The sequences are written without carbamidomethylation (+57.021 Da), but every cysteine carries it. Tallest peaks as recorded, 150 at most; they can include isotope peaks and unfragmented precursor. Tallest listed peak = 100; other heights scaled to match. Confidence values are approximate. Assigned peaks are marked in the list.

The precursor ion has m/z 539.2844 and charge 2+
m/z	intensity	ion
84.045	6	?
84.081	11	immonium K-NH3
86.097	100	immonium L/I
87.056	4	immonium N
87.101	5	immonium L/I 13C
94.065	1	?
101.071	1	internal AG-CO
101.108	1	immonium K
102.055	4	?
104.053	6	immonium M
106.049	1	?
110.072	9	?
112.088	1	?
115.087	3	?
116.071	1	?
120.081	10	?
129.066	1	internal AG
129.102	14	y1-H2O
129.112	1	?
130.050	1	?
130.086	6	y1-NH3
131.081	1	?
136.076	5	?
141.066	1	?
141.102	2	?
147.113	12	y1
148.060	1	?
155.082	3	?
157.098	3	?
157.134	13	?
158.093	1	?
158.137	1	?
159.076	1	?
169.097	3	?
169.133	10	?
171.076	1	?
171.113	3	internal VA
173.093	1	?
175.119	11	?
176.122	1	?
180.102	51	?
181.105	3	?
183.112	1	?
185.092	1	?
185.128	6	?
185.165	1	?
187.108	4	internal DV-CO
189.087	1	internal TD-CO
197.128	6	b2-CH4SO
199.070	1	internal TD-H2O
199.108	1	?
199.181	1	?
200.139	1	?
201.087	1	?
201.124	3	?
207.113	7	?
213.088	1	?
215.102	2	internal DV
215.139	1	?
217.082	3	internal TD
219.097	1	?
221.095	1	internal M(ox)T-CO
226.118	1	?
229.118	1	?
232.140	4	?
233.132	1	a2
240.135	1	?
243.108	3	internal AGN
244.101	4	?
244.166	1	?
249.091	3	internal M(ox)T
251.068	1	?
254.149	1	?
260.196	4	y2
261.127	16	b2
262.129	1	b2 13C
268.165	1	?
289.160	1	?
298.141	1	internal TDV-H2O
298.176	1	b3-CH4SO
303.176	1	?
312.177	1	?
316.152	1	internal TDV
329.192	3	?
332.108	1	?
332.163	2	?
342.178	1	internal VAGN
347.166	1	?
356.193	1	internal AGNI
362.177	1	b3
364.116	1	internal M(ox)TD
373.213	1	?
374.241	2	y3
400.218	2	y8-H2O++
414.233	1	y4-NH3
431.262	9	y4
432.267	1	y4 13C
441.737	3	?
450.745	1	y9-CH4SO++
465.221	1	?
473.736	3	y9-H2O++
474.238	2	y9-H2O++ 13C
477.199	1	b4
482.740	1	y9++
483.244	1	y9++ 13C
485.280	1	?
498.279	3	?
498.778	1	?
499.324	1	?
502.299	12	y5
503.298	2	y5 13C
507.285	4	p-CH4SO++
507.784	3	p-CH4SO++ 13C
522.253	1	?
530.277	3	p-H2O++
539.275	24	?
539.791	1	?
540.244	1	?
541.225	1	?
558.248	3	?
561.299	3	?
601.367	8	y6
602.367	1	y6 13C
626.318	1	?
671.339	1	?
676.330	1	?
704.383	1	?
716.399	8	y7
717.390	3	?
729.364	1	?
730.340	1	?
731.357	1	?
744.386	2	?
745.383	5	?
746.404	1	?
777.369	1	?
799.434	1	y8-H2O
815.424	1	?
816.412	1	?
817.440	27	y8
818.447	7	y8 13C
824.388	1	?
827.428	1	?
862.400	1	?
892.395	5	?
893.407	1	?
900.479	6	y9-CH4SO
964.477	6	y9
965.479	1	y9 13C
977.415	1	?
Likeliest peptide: IM(ox)TDVAGNIK - near certain
Mods: oxidation on M2; Molecular formula: C45H80N12O16S; Error: +0.6 ppm; Intensity explained: 54%; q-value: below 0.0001; Species: Myxococcus xanthus; Order taken from the database: none

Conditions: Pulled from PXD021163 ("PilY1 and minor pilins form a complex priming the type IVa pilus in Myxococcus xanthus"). This one is from Myxococcus xanthus DK 1622. The study asks how PilY1 and four minor pilins contribute to type IVa pilus extension in Myxococcus xanthus. Label-free proteomics was used on whole-cell extracts of cells grown on CTT agar and on pull-downs of tagged PilY1.3 or PilW3 against tagged GFP controls, to find interaction partners within the pilus machine. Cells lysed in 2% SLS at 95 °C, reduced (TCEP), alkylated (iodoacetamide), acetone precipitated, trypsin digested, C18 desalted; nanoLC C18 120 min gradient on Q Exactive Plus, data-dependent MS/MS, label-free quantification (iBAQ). The enzyme used for digestion was trypsin.